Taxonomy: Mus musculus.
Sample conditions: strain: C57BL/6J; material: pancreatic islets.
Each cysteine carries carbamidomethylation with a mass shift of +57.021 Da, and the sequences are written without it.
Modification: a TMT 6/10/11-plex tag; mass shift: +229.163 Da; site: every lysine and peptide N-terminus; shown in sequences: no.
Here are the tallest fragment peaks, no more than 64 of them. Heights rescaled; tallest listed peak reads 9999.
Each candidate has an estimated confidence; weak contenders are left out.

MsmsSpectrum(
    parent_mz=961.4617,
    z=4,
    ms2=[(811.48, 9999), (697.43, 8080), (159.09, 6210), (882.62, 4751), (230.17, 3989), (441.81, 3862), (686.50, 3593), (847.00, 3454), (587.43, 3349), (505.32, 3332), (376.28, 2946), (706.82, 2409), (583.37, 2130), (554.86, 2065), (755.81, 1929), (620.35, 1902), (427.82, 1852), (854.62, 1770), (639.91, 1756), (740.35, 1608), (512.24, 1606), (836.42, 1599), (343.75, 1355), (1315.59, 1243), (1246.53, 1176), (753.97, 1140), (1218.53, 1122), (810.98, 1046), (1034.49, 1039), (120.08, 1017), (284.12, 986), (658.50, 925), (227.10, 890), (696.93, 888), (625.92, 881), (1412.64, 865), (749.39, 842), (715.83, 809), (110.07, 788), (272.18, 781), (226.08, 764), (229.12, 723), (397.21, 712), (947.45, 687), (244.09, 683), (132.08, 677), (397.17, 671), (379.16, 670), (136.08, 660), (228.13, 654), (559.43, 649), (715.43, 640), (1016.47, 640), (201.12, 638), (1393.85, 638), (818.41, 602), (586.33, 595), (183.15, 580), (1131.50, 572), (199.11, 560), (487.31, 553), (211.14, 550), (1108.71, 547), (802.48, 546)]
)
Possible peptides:
* KVPVPEGLDLDAWINEPPS[+79.9663]DS[+79.9663]ESEDEK, fairly confident
* KVPVPEGLDLDAWINEPPS[+79.9663]DSES[+79.9663]EDEK, doubtful
Positional isomers that this scan does not fully resolve.
Modified residues: phosphorylation on S19 and phosphorylation on S21; Precursor mass error: -0.5 ppm; Organism: Mus musculus
Peak identities under the best match: 159.09 (imm W), 199.11 (int(PE-28)), 201.12 (int(LD-28)), 226.08 (int(NE-18)), 227.10 (int(PE)), 228.13 (int(IN)), 229.12 (int(LD)), 230.17 (whole tag), 244.09 (int(NE)), 284.12 (int(PEG)), 343.75 (b2^2), 376.28 (y1), 397.21 (int(PEGL)), 441.81 (b4^2), 487.31 (y2-18), 505.32 (y2), 512.24 (int(PEGLD)), 554.86 (b6^2), 559.43 (a1), 583.37 (b7^2), 587.43 (b1), 620.35 (y3), 639.91 (b8^2), 658.50 (a2), 686.50 (b2), 697.43 (b9^2), 749.39 (y4), 753.97 (b10^2), 755.81 (y11-98^2), 802.48 (b11-18^2), 811.48 (b11^2), 818.41 (y5-18), 836.42 (y5), 847.00 (b12^2), 854.62 (a4), 882.62 (b4), 947.45 (y6-18), 1034.49 (y7-98), 1108.71 (b6), 1393.85 (b9)